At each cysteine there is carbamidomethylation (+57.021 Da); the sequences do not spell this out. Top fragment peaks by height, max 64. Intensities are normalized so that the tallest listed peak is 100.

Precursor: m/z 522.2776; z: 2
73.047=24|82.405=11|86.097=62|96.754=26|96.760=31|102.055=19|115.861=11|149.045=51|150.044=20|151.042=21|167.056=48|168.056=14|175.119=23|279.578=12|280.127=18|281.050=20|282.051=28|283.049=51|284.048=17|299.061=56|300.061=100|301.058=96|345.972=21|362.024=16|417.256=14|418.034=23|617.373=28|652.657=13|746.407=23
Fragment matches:
  86.10 imm. L/I
  617.37 y5
  175.12 y1
  746.41 y6
  102.06 imm. E
  280.13 b3-18
  417.26 y3
Interpretation: [Gln->pyro-Glu]-QSVESIKNR, probability 99%
PTMs: cyclisation to pyroglutamate on the N-terminus
Cleavages seen: 4 of 8
Source protein: Aminopeptidase (TRIADDRAFT_20166, B3RHX4)
Position in protein: 866-874
Residues whose order the peaks leave open: Q1-V3, S5-I6, K7-N8

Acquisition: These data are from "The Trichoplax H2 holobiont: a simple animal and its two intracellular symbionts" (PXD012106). Source species: Trichoplax sp. H2. Metaproteomics of whole Trichoplax H2 animals hosting two intracellular bacterial symbionts. Pooled samples of 10 or 30 individuals were analysed to characterise symbiont physiology. No experimental contrast between conditions is designed. Recorded for this sample: material: whole animals. Digested with trypsin. Run on Q Exactive, fragmented with HCD.